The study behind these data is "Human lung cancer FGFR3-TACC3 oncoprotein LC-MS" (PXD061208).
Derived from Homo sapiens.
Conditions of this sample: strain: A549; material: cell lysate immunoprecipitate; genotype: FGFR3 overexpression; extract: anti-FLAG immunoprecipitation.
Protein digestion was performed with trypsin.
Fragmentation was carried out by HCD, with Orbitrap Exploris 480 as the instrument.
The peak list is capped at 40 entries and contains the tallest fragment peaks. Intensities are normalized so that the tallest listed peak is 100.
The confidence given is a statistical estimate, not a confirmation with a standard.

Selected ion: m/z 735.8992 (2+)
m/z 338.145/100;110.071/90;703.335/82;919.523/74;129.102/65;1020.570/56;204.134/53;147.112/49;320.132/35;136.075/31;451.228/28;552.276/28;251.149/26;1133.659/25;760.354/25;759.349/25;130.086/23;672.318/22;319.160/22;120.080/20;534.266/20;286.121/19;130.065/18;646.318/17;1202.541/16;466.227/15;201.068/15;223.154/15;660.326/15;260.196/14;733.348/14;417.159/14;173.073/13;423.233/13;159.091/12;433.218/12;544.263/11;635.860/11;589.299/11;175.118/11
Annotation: y1 +K at 147.11 | y2 +I at 260.20 | y8 at 919.52 | y9 +T at 1020.57 | y10 +L at 1133.66 | y11 2+ +H at 635.86 | b3 +EAH at 338.15 | b4 +L at 451.23 | b5 +T at 552.28 | y1-H2O at 129.10 | y1-NH3 at 130.09 | b3-H2O at 320.13 | b4-H2O at 433.22 | b5-H2O at 534.27 | a4 at 423.23 | int. HL-CO at 223.15 | int. HL at 251.15 | int. PYSLQ at 589.30 | imm. H at 110.07 | imm. Y at 136.08
Suggested sequence: EAHLTPYSLQAIK (99%)
Mods: none
Elemental formula: C67H107N17O20
Bond coverage: 6 of 12
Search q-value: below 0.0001
Protein match: Replication factor C subunit 1 (RFC1, P35251)
Species: Homo sapiens
Measured neutral mass: 1469.784 Da
Order taken from the database: E1-A2, P6-A11